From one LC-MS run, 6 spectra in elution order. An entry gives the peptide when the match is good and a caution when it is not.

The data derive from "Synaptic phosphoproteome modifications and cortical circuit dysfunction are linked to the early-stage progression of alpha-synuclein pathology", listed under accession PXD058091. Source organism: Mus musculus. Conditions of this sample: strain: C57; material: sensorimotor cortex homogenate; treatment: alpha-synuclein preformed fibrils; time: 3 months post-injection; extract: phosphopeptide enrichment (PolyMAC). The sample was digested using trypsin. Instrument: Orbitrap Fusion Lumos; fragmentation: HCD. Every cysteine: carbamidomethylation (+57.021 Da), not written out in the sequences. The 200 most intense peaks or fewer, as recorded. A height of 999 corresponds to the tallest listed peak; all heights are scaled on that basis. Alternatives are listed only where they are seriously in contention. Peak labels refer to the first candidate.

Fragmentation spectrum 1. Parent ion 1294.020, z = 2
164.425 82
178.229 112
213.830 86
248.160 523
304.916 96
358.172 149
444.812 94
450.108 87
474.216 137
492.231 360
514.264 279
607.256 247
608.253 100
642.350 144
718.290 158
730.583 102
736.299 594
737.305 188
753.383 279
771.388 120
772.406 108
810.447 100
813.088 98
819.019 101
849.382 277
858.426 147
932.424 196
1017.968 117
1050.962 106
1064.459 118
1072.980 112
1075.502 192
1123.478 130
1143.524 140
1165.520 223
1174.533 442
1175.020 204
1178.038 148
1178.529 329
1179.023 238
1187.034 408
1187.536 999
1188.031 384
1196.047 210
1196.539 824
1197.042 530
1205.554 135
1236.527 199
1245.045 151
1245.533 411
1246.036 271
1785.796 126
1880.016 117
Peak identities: 248.160 (y2 +TK), 492.231 (y4 +ED), 607.256 (y5 +D), 736.299 (y6 +E), 849.382 (y7 +I), 1165.520 (y10 +NTT), 358.172 (b3 +KND), 514.264 (b5 +GV), 642.350 (b6 +K), 858.426 (b8 +ES), 474.216 (y4-H2O), 718.290 (y6-H2O), 932.424 (y8-H2O), 753.383 (b7-H2O), 1143.524 (b11-H3PO4), 737.305 (y6 iso1)
Matches:
- KNDGVKESSES[+79.9663]T[+79.9663]NTTIEDEDTK, unlikely, 30%
- KNDGVKESS[+79.9663]EST[+79.9663]NTTIEDEDTK, unlikely, 30%
- KNDGVKESS[+79.9663]ES[+79.9663]TNTTIEDEDTK, unlikely, 10%
- KNDGVKESSES[+79.9663]TNTT[+79.9663]IEDEDTK, unlikely, 5%
- anything else, unlikely, 25%
These differ only in where the modification sits.

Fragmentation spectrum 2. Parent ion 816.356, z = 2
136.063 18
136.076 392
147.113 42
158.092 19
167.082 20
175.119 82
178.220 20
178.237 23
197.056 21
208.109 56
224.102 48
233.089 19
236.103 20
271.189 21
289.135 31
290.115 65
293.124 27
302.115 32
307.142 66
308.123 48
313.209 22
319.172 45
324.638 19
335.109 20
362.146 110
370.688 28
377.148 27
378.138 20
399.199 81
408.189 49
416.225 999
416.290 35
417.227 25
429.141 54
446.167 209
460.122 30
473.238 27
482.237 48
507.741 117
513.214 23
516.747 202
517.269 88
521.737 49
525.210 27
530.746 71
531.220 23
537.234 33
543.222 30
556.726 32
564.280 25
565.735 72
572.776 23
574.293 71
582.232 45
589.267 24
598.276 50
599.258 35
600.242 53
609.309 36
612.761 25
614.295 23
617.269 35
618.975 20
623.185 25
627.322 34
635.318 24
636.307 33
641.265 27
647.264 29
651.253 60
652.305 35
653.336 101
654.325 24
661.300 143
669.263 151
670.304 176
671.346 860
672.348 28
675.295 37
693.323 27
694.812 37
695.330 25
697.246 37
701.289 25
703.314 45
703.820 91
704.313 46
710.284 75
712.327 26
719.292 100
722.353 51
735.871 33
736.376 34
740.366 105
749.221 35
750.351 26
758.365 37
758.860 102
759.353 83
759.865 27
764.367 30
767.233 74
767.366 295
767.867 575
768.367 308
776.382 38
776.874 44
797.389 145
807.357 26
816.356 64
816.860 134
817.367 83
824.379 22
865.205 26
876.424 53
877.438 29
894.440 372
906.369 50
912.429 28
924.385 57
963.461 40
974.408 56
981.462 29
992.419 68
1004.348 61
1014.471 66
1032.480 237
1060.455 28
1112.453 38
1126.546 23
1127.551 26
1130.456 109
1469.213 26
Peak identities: 147.113 (y1 +K), 307.142 (y2 +C), 408.189 (y3 +T), 537.234 (y4 +E), 636.307 (y5 +V), 693.323 (y6 +G), 764.367 (y7 +A), 877.438 (y8 +L), 313.209 (b2 +RR), 612.761 (b10²⁺), 289.135 (y2-H2O), 290.115 (y2-NH3), 651.253 (y11-H2O²⁺), 1126.546 (b10-H3PO4), 614.295 (b11-H3PO4²⁺), 767.366 (precursor-H3PO4²⁺), 807.357 (precursor-H2O²⁺), 816.356 (precursor²⁺), 1127.551 (b10-H3PO4 iso1)
Matches:
- RRS[+79.9663]CDLAGVETCK, probable, 90%
Chemical formula: C60H107N22O25PS2; Explained intensity: 9%

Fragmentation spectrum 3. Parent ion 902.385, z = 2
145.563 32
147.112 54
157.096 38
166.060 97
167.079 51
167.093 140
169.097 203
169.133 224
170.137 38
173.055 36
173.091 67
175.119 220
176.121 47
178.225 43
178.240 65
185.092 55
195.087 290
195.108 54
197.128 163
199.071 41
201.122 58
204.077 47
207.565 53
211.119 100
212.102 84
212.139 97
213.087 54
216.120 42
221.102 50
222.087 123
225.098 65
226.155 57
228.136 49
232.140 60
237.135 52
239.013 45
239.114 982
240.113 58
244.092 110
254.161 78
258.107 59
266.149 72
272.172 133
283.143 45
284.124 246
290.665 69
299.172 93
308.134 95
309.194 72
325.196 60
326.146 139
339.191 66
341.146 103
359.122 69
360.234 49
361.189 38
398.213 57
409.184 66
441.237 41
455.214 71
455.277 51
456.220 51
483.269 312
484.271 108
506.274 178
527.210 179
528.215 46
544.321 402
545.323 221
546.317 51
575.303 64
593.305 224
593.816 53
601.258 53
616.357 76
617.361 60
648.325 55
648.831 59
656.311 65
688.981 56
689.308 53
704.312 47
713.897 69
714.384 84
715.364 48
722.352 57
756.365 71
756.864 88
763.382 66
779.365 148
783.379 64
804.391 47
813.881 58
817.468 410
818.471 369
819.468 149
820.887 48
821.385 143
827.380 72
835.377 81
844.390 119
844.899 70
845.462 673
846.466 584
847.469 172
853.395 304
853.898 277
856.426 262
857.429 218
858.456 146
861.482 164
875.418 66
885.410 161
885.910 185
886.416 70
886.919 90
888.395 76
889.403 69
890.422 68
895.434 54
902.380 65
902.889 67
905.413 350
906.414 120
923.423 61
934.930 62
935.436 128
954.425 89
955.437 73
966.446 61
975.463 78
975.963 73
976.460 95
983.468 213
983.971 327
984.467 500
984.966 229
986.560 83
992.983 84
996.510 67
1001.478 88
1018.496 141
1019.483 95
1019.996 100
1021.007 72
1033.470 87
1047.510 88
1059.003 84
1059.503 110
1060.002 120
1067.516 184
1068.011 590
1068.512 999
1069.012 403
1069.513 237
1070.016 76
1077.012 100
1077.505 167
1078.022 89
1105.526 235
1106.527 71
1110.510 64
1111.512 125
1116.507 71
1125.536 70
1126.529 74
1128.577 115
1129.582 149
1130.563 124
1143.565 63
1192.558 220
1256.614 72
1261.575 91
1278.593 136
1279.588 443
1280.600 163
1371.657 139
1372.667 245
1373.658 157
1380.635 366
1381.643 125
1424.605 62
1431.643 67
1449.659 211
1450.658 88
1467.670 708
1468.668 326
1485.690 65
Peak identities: 175.119 (y1 +R), 506.274 (y4 +PFS), 593.305 (y5 +S), 722.352 (y6 +E), 779.365 (y7 +G), 239.114 (b2 +TH), 326.146 (b3 +S), 601.258 (b6 +TSS), 905.413 (y9-H3PO4), 1018.496 (y10-H3PO4), 1105.526 (y11-H3PO4), 1192.558 (y12-H3PO4), 1279.588 (y13-H3PO4), 1380.635 (y14-H3PO4), 1467.670 (y15-H3PO4), 221.102 (b2-H2O), 308.134 (b3-H2O), 409.184 (b4-H2O), 211.119 (a2), 853.395 (precursor-H3PO4²⁺), 902.380 (precursor²⁺), 176.121 (y1 iso1), 853.898 (precursor-H3PO4²⁺ iso1), 902.889 (precursor²⁺ iso1), 906.414 (y9-H3PO4 iso1), 1106.527 (y11-H3PO4 iso1), 1280.600 (y13-H3PO4 iso1), 1381.643 (y14-H3PO4 iso1), 1468.668 (y15-H3PO4 iso1)
Matches:
- THSTSSSIGS[+79.9663]GESPFSR, confident, 98%
Chemical formula: C70H111N22O32P; Explained intensity: 25%

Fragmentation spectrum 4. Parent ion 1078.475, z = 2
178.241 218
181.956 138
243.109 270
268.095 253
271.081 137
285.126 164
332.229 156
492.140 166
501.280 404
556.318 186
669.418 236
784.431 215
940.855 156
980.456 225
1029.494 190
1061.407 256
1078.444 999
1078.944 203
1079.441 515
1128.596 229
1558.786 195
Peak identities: 332.229 (y3 +GKK), 556.318 (y5 +SH), 784.431 (y7 +DL), 1029.494 (precursor-H3PO4²⁺)
Matches:
- S[+79.9663]QSESSDEVTELDLSHGKK, possible, 50%
- anything else, possible, 50%

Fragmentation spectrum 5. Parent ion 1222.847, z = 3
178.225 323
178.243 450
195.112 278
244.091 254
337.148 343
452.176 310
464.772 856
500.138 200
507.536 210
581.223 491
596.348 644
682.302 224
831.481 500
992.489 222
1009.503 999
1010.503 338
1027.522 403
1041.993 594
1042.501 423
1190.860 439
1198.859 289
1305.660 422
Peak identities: 596.348 (y6), 1009.503 (y10), 1041.993 (y20²⁺), 337.148 (b3 +[-17.0265]-QPQ), 452.176 (b4 +D), 581.223 (b5 +E), 992.489 (y10-NH3), 244.091 (internal-QD), 1010.503 (y10 iso1), 1042.501 (y20²⁺ iso1)
Matches:
- [-17.0265]-QPQDEFYDQAS[+79.9663]PDKRTEADGNSDPNSDGPLGPR, possible, 50%
- [-17.0265]-QPQDEFY[+79.9663]DQASPDKRTEADGNSDPNSDGPLGPR, unlikely, 5%
- anything else, possible, 45%
These differ only in where the modification sits.

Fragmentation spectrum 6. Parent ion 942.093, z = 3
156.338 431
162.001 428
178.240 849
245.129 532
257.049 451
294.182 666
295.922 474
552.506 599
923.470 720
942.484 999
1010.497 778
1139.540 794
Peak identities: 294.182 (y2 +FK), 923.470 (y7), 1010.497 (y8 +S), 1139.540 (y9 +E)
Matches:
- VSMILQS[+79.9663]PAFCEELESMIQEQFK, possible, 55%
- VS[+79.9663]MILQSPAFCEELESMIQEQFK, unlikely, 5%
- anything else, possible, 40%
These differ only in where the modification sits.